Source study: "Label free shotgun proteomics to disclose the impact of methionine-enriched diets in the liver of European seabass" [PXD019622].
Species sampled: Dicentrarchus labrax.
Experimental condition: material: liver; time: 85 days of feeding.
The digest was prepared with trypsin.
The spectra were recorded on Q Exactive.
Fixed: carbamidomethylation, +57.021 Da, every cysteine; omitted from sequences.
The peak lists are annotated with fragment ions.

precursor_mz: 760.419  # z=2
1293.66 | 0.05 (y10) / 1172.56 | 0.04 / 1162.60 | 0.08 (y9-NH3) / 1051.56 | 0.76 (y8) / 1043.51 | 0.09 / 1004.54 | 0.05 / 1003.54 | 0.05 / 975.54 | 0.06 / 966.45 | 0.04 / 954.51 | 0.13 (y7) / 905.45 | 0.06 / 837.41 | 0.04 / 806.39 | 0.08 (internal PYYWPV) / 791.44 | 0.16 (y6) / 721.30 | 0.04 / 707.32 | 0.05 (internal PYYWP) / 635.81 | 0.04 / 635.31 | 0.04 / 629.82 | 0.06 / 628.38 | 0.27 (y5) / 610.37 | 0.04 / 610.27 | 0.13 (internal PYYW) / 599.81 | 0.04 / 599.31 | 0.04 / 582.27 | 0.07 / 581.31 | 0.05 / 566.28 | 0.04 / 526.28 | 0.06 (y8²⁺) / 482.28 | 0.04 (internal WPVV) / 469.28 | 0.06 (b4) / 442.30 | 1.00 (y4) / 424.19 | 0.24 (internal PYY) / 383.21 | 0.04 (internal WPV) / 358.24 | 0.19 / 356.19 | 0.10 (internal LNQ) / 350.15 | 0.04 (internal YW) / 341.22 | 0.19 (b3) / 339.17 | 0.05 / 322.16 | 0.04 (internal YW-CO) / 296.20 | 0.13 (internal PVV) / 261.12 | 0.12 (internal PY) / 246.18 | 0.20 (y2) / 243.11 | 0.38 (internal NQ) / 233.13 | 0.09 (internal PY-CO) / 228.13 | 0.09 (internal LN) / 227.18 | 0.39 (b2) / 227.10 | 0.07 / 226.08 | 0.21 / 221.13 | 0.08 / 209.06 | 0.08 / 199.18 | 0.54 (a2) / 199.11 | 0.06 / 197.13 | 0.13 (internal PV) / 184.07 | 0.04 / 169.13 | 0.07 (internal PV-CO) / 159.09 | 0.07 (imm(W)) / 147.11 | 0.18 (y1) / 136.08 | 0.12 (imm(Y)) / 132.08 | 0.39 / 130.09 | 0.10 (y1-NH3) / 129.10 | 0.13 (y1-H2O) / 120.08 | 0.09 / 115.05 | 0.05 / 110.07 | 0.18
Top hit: LLNQPYYWPVVK
Match confidence: 99%
Elemental formula: C76H110N16O17
Monoisotopic mass: 1518.8235 Da
Share of listed intensity explained: 73%
Cleavages seen: 9 of 11
Source protein: Junction plakoglobin a (jupa, A0A8C4IMN9)
Location: 483-494
Species: Dicentrarchus labrax
Observed mass: 1518.823 Da